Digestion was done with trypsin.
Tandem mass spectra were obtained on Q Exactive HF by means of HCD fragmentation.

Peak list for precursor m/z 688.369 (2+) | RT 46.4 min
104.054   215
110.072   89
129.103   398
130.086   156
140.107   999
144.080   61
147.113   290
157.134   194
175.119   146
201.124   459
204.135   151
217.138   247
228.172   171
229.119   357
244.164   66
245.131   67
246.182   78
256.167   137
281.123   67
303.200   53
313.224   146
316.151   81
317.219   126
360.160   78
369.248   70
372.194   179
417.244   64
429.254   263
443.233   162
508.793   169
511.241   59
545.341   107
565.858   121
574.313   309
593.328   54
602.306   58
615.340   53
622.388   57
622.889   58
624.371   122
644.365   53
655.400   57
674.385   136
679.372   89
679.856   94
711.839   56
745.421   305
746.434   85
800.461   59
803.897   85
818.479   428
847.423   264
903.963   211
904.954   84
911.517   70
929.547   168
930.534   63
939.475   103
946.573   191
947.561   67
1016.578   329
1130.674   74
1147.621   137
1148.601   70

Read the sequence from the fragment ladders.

The neutral mass is 1374.723 Da for the 2+ precursor at m/z 688.369.

For the y series, read from the C-terminus and start from water plus a proton (19.018):
y1 147.113: +128.095 = K
y2 246.182: +99.069 = V
y3 303.200: +57.018 = G
y4 417.244: +114.044 = N
y5 545.341: +128.097 = K
y6 674.385: +129.044 = E
y7 745.421: +71.036 = A
y? 929.547: +184.126 = possibly A + L/I
y? 1016.578: +87.031 = S
y? 1147.621: +131.043 = M
Going from the last y ion to the whole peptide (MH+): 228.11 = possibly D + L/I, or E + V, or M + P

Reading from the N-terminal end, the b series starts at a proton (1.007):
b2 229.119: +228.112 = possibly D + L/I, or E + V, or M + P
b3 360.160: +131.041 = M

Together the steps give [gap 228.112]MS[gap 184.126]AEKNGVK, with each open stretch written as its mass.

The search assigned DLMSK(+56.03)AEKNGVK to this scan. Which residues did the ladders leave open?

DL weighs 228.111, for the gap of 228.112.
K(+56.03) weighs 184.121, for the gap of 184.126.
Its calculated mass is 1374.718 Da, and the precursor gives 1374.723.

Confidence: very likely
Interpreted peaks: 104.054 -> imm(M), 129.103 -> y1-H2O, 130.086 -> y1-NH3, 147.113 -> y1, 201.124 -> a2, 228.172 -> y2-H2O, 229.119 -> b2, 246.182 -> y2, 303.200 -> y3, 360.160 -> b3, 417.244 -> y4, 508.793 -> y9++, 545.341 -> y5, 574.313 -> y10++, 674.385 -> y6, 679.856 -> precursor-NH3++, 745.421 -> y7, 929.547 -> y8, 1016.578 -> y9, 1147.621 -> y10